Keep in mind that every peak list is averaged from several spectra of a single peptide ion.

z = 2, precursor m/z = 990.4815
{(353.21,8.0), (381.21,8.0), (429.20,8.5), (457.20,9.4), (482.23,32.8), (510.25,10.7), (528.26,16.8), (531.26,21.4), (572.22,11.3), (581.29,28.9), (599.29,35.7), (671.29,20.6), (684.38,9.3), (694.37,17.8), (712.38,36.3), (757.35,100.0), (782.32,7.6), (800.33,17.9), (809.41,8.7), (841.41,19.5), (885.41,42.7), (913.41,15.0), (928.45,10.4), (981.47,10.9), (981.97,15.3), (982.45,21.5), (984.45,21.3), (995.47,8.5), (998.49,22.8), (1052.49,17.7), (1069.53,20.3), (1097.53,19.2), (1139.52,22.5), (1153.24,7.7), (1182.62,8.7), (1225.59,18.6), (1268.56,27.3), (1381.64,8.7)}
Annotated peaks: 482.23 y4, 581.29 y5 +V, 694.37 y6 +L, 809.41 y7 +D, 995.47 y9 +DA, 1052.49 y10 +G, 1139.52 y11 +S, 1268.56 y12 +E, 1381.64 y13 +I, 528.26 b5, 599.29 b6 +A, 712.38 b7 +I, 841.41 b8 +E, 928.45 b9 +S, 381.21 b4-H2O, 510.25 b5-H2O, 684.38 a7, 981.47 precursor-H2O^2+, 981.97 precursor-NH3^2+
Candidates: {"ELGVEAIESGDADLVSYGR": 0.99}
Theoretical neutral mass: 1978.9484 Da; Share of listed intensity explained: 46%; Bonds covered: 10 of 18; Stretches of unproven order: E1-E5, D11-A12, S16-R19

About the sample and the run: Sample origin: Zea mays. Ions fragmented via CID.